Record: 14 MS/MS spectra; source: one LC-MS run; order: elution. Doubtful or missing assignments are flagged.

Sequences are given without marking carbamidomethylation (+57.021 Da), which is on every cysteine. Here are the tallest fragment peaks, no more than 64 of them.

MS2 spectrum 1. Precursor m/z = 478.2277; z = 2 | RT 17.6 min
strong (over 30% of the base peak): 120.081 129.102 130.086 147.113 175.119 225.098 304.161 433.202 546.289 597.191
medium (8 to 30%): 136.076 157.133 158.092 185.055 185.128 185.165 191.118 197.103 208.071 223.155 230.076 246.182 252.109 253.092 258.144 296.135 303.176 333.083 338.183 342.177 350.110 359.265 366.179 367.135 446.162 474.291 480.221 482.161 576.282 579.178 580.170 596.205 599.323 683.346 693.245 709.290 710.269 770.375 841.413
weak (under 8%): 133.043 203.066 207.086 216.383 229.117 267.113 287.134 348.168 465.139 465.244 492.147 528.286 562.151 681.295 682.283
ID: DNN(deam)HDLVK
Reliability: 0.60
Other candidates: DN(deam)NHDLVK [0.30]
Ion assignments (best match):
* 129.102 = y1-H2O
* 130.086 = y1-NH3
* 147.113 = y1
* 230.076 = b2
* 246.182 = y2
* 359.265 = y3
* 366.179 = internal HDL
* 367.135 = internal NN(deam)H
* 465.139 = b4-NH3
* 465.244 = internal HDLV
* 474.291 = y4
* 482.161 = b4
* 579.178 = b5-H2O
* 580.170 = b5-NH3
* 597.191 = b5
* 682.283 = a6
* 693.245 = b6-NH3
* 710.269 = b6

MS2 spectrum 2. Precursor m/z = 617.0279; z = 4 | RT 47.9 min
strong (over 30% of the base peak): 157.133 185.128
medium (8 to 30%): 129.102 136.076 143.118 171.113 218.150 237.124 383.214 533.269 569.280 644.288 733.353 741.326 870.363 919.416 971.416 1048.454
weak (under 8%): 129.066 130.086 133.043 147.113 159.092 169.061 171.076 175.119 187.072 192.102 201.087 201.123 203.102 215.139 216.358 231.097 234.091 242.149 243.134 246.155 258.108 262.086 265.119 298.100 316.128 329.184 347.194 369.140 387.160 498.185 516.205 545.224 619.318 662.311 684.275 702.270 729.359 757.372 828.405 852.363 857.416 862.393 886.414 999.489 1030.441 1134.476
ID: ALN(deam)GEKDVIECTYTEGDGEHAR
Reliability: 0.90
PTMs: deamidation on N3
Precursor error: +0.5 ppm
Explained intensity: 53%
Ion assignments:
* 133.043 = C(cam) immonium
* 136.076 = Y immonium
* 157.133 = a2
* 169.061 = internal GE-H2O
* 175.119 = y1
* 185.128 = b2
* 187.072 = internal GE
* 203.102 = internal TE-CO
* 215.139 = internal IE-CO
* 231.097 = internal TE
* 234.091 = internal CT-CO
* 237.124 = internal TY-CO
* 243.134 = internal IE
* 246.155 = y2
* 262.086 = internal CT
* 265.119 = internal TY
* 383.214 = y3
* 569.280 = y5
* 741.326 = y7
* 828.405 = b8
* 852.363 = y8-H2O
* 870.363 = y8
* 971.416 = y9
* 1134.476 = y10

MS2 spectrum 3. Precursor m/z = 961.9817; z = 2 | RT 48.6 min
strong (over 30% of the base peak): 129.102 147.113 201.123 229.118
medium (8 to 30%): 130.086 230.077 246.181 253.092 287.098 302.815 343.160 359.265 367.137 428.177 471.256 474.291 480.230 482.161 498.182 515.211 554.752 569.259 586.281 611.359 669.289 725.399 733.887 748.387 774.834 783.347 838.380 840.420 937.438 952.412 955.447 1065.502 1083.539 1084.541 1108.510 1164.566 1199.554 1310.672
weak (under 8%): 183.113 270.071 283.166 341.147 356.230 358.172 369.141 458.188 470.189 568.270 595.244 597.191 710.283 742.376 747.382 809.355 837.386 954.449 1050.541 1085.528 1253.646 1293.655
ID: DLNNGVGGLKDN(deam)NHDLVK
Reliability: 0.80
Other candidates: DLNNGVGGLKDNN(deam)HDLVK [0.15]
Ion assignments (best match):
* 129.102 = y1-H2O
* 130.086 = y1-NH3
* 147.113 = y1
* 201.123 = a2
* 229.118 = b2
* 230.077 = internal N(deam)N
* 246.181 = y2
* 253.092 = internal HD
* 343.160 = b3
* 356.230 = internal GGLK
* 359.265 = y3
* 367.137 = internal N(deam)NH
* 474.291 = y4
* 482.161 = internal DN(deam)NH
* 725.399 = y6
* 733.887 = y14²⁺
* 840.420 = b9
* 937.438 = y8-H2O
* 955.447 = y8
* 1083.539 = b11
* 1084.541 = b11 isotope
* 1253.646 = y11
* 1310.672 = y12

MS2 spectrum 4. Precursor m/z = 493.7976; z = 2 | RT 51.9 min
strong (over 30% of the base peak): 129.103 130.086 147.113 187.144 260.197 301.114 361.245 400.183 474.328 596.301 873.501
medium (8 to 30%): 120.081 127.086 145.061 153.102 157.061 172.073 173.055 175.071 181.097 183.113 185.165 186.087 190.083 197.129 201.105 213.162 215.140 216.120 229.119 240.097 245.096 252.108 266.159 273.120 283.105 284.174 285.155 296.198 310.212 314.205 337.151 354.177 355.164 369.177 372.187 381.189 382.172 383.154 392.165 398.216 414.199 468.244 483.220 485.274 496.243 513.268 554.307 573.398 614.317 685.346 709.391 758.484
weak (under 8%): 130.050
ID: LN(deam)GQVITIK
Reliability: 0.99
PTMs: deamidation on N2
Precursor error: -0.2 ppm
Explained intensity: 50%
Ion assignments:
* 129.103 = y1-H2O
* 130.086 = y1-NH3
* 147.113 = y1
* 229.119 = b2
* 260.197 = y2
* 285.155 = internal GQV
* 301.114 = internal N(deam)GQ
* 361.245 = y3
* 400.183 = internal N(deam)GQV
* 414.199 = b4
* 474.328 = y4
* 485.274 = a5
* 496.243 = b5-NH3
* 513.268 = b5
* 573.398 = y5
* 709.391 = b7-H2O
* 758.484 = y7
* 873.501 = y8

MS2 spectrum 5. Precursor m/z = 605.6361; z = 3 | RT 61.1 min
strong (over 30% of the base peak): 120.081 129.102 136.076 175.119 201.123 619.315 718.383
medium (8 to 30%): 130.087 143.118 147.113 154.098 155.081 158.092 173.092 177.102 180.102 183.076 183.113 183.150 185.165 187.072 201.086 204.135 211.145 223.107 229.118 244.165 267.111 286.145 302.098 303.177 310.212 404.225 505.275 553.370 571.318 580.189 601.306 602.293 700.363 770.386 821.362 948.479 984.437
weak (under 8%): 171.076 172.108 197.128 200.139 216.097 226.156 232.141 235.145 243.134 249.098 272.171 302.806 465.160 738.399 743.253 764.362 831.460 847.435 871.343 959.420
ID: IKN(deam)GEYDYIVNTTAGR
Reliability: 0.90
PTMs: deamidation on N3
Precursor error: +1.0 ppm
Explained intensity: 36%
Ion assignments:
* 136.076 = Y immonium
* 158.092 = y1-NH3
* 175.119 = y1
* 232.141 = y2
* 302.098 = internal N(deam)GE
* 303.177 = y3
* 404.225 = y4
* 465.160 = internal N(deam)GEY
* 505.275 = y5
* 601.306 = y6-H2O
* 602.293 = y6-NH3
* 619.315 = y6
* 700.363 = y7-H2O
* 718.383 = y7
* 821.362 = b7
* 831.460 = y8
* 984.437 = b8

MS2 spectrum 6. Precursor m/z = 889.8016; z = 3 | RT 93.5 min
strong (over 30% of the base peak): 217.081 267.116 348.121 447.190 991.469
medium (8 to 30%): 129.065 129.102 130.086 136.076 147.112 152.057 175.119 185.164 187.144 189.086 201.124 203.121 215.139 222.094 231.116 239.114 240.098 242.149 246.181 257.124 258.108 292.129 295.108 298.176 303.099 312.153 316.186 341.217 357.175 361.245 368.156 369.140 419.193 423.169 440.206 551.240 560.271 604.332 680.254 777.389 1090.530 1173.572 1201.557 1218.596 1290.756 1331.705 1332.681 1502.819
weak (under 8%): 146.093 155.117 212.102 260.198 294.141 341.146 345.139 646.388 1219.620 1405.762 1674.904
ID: MYQQEVTITAPN(deam)GLHTRPAAQLVK
Reliability: 0.80
Ion assignments:
* 129.102 = y1-H2O
* 130.086 = y1-NH3
* 136.076 = Y immonium
* 147.112 = y1
* 246.181 = y2
* 267.116 = a2
* 295.108 = b2
* 423.169 = b3
* 680.254 = b5
* 1290.756 = y12
* 1405.762 = y13
* 1502.819 = y14
* 1674.904 = y16

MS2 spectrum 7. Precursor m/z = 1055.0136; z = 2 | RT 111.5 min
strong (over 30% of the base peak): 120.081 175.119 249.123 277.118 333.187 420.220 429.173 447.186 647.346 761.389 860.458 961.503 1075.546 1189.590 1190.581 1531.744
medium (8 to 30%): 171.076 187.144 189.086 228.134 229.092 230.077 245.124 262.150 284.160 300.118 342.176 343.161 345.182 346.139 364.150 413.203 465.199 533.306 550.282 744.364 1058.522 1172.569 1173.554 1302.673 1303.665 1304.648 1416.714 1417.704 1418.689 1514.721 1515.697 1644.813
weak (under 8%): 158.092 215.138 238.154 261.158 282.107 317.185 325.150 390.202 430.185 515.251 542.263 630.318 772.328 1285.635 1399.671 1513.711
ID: FESTIN(deam)NLNNTVNNLSASR
Reliability: 0.60
Other candidates: FESTINN(deam)LNNTVNNLSASR [0.30]; FESTINNLN(deam)NTVNNLSASR [0.05]
Ion assignments (best match):
* 120.081 = F immonium
* 158.092 = y1-NH3
* 171.076 = internal ST-H2O
* 175.119 = y1
* 187.144 = internal TI-CO
* 189.086 = internal ST
* 215.138 = internal TI
* 228.134 = internal NL
* 229.092 = internal NN
* 230.077 = internal N(deam)N
* 245.124 = y2-NH3
* 249.123 = a2
* 262.150 = y2
* 277.118 = b2
* 333.187 = y3
* 342.176 = internal NLN
* 343.161 = internal IN(deam)N
* 346.139 = b3-H2O
* 364.150 = b3
* 420.220 = y4
* 447.186 = b4-H2O
* 465.199 = b4
* 533.306 = y5
* 630.318 = y6-NH3
* 647.346 = y6
* 744.364 = y7-NH3
* 761.389 = y7
* 860.458 = y8
* 961.503 = y9
* 1058.522 = y10-NH3
* 1075.546 = y10
* 1172.569 = y11-NH3
* 1189.590 = y11
* 1302.673 = y12
* 1416.714 = y13
* 1514.721 = y14-NH3
* 1531.744 = y14
* 1644.813 = y15

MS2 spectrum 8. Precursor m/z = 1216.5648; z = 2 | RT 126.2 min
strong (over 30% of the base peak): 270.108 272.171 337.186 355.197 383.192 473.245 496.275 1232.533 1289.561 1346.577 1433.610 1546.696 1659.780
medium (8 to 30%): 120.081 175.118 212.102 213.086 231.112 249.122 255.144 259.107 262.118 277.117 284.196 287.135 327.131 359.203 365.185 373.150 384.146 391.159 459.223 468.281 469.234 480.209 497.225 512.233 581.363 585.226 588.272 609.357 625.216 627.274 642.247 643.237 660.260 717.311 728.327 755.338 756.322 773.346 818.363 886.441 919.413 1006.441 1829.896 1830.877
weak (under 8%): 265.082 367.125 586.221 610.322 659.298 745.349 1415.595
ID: EFNPN(deam)GIILSGGPESTTEDNSPR
Reliability: 0.85
PTMs: deamidation on N5
Precursor error: +0.5 ppm
Explained intensity: 76%
Ion assignments:
* 120.081 = F immonium
* 175.118 = y1
* 212.102 = internal NP
* 213.086 = internal PN(deam)
* 249.122 = a2
* 255.144 = y2-NH3
* 259.107 = b2-H2O
* 262.118 = internal FN
* 270.108 = internal PN(deam)G
* 272.171 = y2
* 277.117 = b2
* 284.196 = internal GII
* 327.131 = internal NPN(deam)
* 359.203 = y3
* 373.150 = b3-H2O
* 383.192 = internal PN(deam)GI
* 391.159 = b3
* 473.245 = y4
* 496.275 = internal PN(deam)GII
* 585.226 = b5-H2O
* 588.272 = y5
* 609.357 = internal PN(deam)GIIL
* 642.247 = b6-H2O
* 643.237 = b6-NH3
* 660.260 = b6
* 717.311 = y6
* 745.349 = a7
* 755.338 = b7-H2O
* 756.322 = b7-NH3
* 773.346 = b7
* 818.363 = y7
* 919.413 = y8
* 1006.441 = y9
* 1232.533 = y11
* 1289.561 = y12
* 1346.577 = y13
* 1415.595 = y14-H2O
* 1433.610 = y14
* 1546.696 = y15
* 1659.780 = y16
* 1829.896 = y18

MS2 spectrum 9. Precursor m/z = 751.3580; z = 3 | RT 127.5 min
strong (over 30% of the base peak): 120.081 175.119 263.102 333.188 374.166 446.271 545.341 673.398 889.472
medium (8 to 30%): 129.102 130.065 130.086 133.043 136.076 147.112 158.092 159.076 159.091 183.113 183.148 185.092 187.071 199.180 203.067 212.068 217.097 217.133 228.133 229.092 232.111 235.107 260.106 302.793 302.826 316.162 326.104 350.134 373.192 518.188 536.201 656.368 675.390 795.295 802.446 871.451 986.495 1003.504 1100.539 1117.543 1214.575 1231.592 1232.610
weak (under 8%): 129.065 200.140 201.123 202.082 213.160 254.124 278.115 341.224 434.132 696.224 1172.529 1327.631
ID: FDSN(deam)ACVLLNNNSEQVIGTR
Reliability: 0.98
PTMs: deamidation on N4
Precursor error: -0.8 ppm
Explained intensity: 75%
Ion assignments:
* 120.081 = F immonium
* 133.043 = C(cam) immonium
* 158.092 = y1-NH3
* 159.076 = internal GT
* 175.119 = y1
* 187.071 = internal N(deam)A
* 200.140 = internal LN-CO
* 202.082 = internal NS
* 203.067 = internal DS
* 213.160 = internal VL
* 228.133 = internal LN
* 229.092 = internal NN
* 232.111 = internal CV-CO
* 235.107 = a2
* 260.106 = internal CV
* 263.102 = b2
* 316.162 = y3-NH3
* 333.188 = y3
* 350.134 = b3
* 373.192 = internal CVL
* 434.132 = internal SN(deam)AC
* 446.271 = y4
* 518.188 = b5-H2O
* 536.201 = b5
* 545.341 = y5
* 656.368 = y6-NH3
* 673.398 = y6
* 696.224 = b6
* 795.295 = b7
* 802.446 = y7
* 871.451 = y8-H2O
* 889.472 = y8
* 986.495 = y9-NH3
* 1003.504 = y9
* 1100.539 = y10-NH3
* 1117.543 = y10
* 1214.575 = y11-NH3
* 1231.592 = y11

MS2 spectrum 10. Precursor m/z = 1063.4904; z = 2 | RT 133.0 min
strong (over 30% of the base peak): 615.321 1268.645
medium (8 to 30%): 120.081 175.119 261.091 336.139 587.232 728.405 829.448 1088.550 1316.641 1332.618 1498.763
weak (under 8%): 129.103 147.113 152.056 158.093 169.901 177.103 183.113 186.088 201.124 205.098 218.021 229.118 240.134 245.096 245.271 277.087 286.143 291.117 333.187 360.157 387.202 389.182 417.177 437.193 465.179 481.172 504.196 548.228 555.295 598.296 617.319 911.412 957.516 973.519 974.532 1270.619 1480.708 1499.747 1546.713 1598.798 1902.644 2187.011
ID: GFMEVETPM(ox)MQTIPGGASAR
Reliability: 0.60
Other candidates: GFM(ox)EVETPMMQTIPGGASAR [0.35]
Ion assignments (best match):
* 120.081 = F immonium
* 158.093 = y1-NH3
* 175.119 = y1
* 177.103 = a2
* 186.088 = internal GGA
* 201.124 = internal EV-CO
* 205.098 = b2
* 229.118 = internal EV
* 245.096 = internal PM(ox)
* 261.091 = internal ME
* 333.187 = y3
* 336.139 = b3
* 360.157 = internal MEV
* 387.202 = y4-NH3
* 465.179 = b4
* 504.196 = internal PM(ox)MQ
* 598.296 = y7-NH3
* 615.321 = y7
* 728.405 = y8
* 829.448 = y9
* 957.516 = y10
* 1088.550 = y11
* 1268.645 = y13-CH4SO
* 1332.618 = y13

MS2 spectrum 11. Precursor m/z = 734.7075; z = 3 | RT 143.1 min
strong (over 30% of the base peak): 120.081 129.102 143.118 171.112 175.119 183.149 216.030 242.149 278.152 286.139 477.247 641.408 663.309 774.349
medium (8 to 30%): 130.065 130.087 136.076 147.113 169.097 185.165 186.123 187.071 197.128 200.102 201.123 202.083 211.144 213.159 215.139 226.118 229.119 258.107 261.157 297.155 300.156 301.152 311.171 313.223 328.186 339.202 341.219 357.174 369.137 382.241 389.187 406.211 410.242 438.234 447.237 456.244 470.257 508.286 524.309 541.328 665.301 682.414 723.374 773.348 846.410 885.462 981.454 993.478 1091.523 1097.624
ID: AGLVDILGTN(deam)GVSNVQGEAQMK
Reliability: 0.90
PTMs: deamidation on N10
Precursor error: +0.4 ppm
Explained intensity: 32%
Ion assignments:
* 129.102 = y1-H2O
* 130.087 = y1-NH3
* 147.113 = y1
* 242.149 = b3
* 258.107 = internal GEA
* 278.152 = y2
* 301.152 = internal VSN
* 313.223 = a4
* 328.186 = internal LVD
* 341.219 = b4
* 389.187 = y3-NH3
* 406.211 = y3
* 438.234 = b5-H2O
* 456.244 = b5
* 477.247 = y4
* 663.309 = y6
* 682.414 = b7
* 774.349 = y7-NH3
* 1091.523 = y10

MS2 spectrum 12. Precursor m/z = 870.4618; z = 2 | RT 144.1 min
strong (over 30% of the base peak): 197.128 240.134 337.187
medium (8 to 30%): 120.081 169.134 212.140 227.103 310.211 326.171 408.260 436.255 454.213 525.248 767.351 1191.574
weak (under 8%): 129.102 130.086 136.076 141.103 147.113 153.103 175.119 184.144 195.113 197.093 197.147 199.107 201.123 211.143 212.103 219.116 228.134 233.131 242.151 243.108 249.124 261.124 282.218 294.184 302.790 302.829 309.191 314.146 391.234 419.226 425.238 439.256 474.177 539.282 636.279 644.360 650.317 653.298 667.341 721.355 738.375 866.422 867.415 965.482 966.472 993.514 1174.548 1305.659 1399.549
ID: (+26)-VNPVIPEVVNQACFK
Reliability: 0.90
PTMs: an acetaldehyde adduct on the N-terminus
Precursor error: +0.8 ppm
Explained intensity: 81%
Ion assignments:
* 120.081 = F immonium
* 129.102 = y1-H2O
* 130.086 = y1-NH3
* 147.113 = y1
* 169.134 = internal PV-CO
* 197.128 = internal PV
* 199.107 = internal PE-CO
* 211.143 = internal IP
* 212.103 = internal NP
* 212.140 = a2
* 227.103 = internal PE
* 240.134 = b2
* 243.108 = internal NQ
* 294.184 = y2
* 309.191 = a3
* 310.211 = internal PVI
* 314.146 = internal NQA
* 326.171 = internal PEV
* 337.187 = b3
* 408.260 = a4
* 419.226 = b4-NH3
* 425.238 = internal PEVV
* 436.255 = b4
* 439.256 = internal VIPE
* 454.213 = y3
* 474.177 = internal NQAC
* 525.248 = y4
* 539.282 = internal PEVVN
* 636.279 = y5-NH3
* 653.298 = y5
* 667.341 = internal PEVVNQ
* 767.351 = y6
* 866.422 = y7
* 965.482 = y8
* 1174.548 = y10-NH3
* 1191.574 = y10

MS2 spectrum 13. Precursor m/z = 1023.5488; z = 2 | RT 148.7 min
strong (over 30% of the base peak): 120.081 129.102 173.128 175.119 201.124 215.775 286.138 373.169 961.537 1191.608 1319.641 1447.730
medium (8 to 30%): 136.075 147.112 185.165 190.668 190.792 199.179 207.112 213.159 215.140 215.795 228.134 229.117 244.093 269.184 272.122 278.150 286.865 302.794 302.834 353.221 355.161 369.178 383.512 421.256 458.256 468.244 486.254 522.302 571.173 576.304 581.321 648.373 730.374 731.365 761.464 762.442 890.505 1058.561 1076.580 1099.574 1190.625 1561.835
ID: TVGDLLKENN(deam)AEIINFVR
Reliability: 0.95
PTMs: deamidation on N10
Precursor error: +1.8 ppm
Explained intensity: 57%
Ion assignments:
* 120.081 = F immonium
* 173.128 = a2
* 175.119 = y1
* 201.124 = b2
* 228.134 = internal IN
* 229.117 = internal DL
* 244.093 = internal EN
* 272.122 = internal VGD
* 286.138 = internal GDL
* 355.161 = b4-H2O
* 373.169 = b4
* 421.256 = y3
* 458.256 = a5
* 468.244 = b5-H2O
* 486.254 = b5
* 581.321 = b6-H2O
* 648.373 = y5
* 761.464 = y6
* 890.505 = y7
* 961.537 = y8
* 1058.561 = y9-H2O
* 1076.580 = y9
* 1190.625 = y10
* 1319.641 = y11
* 1447.730 = y12

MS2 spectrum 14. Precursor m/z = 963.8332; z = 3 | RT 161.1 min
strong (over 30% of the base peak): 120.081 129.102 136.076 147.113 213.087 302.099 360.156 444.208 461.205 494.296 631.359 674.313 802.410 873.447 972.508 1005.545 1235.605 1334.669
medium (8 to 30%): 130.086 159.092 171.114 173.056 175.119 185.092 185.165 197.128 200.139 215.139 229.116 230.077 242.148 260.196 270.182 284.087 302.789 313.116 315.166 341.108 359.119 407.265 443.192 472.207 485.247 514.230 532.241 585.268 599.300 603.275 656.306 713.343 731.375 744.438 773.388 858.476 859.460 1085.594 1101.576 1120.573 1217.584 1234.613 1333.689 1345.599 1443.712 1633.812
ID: KAPDFTAAAVLGN(deam)GEIVNDFNLHSFIK
Reliability: 0.70
Other candidates: KAPDFTAAAVLGNGEIVN(deam)DFNLHSFIK [0.20]
Ion assignments (best match):
* 120.081 = F immonium
* 129.102 = y1-H2O
* 130.086 = y1-NH3
* 147.113 = y1
* 171.114 = internal AV
* 173.056 = internal GN(deam)
* 185.092 = internal PD-CO
* 200.139 = b2
* 213.087 = internal PD
* 230.077 = internal ND
* 242.148 = internal AAV
* 260.196 = y2
* 270.182 = internal VLG
* 284.087 = internal N(deam)GE-H2O
* 302.099 = internal N(deam)GE
* 315.166 = internal TAAA
* 359.119 = internal GN(deam)GE
* 360.156 = internal PDF
* 407.265 = y3
* 461.205 = internal PDFT
* 485.247 = internal LHSF
* 494.296 = y4
* 532.241 = internal PDFTA
* 603.275 = internal PDFTAA
* 631.359 = y5
* 713.343 = b15-H2O²⁺
* 731.375 = b7
* 744.438 = y6
* 802.410 = b8
* 858.476 = y7
* 873.447 = b9
* 972.508 = b10
* 1005.545 = y8
* 1085.594 = b11
* 1120.573 = y9
* 1217.584 = y10-NH3
* 1234.613 = y10
* 1333.689 = y11
* 1443.712 = b15

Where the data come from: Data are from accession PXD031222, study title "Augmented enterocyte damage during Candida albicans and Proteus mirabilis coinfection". The study covers Candida albicans and Proteus mirabilis HI4320. Proteins were digested with trypsin. Which instrument? Q Exactive HF.